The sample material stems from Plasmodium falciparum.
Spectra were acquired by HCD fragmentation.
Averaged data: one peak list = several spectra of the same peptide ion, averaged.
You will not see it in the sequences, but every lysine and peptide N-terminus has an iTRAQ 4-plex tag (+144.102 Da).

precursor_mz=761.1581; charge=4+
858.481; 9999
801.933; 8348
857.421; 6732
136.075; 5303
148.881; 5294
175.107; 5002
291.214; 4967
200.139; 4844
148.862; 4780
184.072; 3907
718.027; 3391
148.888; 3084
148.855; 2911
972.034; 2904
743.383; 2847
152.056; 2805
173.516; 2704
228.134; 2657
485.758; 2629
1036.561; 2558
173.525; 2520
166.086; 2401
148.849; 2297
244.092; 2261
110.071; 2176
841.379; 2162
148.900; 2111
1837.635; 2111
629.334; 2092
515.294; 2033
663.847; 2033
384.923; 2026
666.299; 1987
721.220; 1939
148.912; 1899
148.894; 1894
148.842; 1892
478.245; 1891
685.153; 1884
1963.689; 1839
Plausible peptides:
1. LQENNNLENIISQKNDIIDELQR | 90%
Modified residues: only the fixed ones
Formula: C123[13C]6H217N37[15N]2O45
Intensity explained: 29%
Backbone bonds with an ion: 8 of 22
Stretches of unproven order: L1-E3, N9-I10, S12-R23
Ion assignments: 858.481 -> y13++, 801.933 -> y12++, 857.421 -> b6, 972.034 -> y15++, 743.383 -> b5, 1036.561 -> y16++, 629.334 -> b4, 515.294 -> b3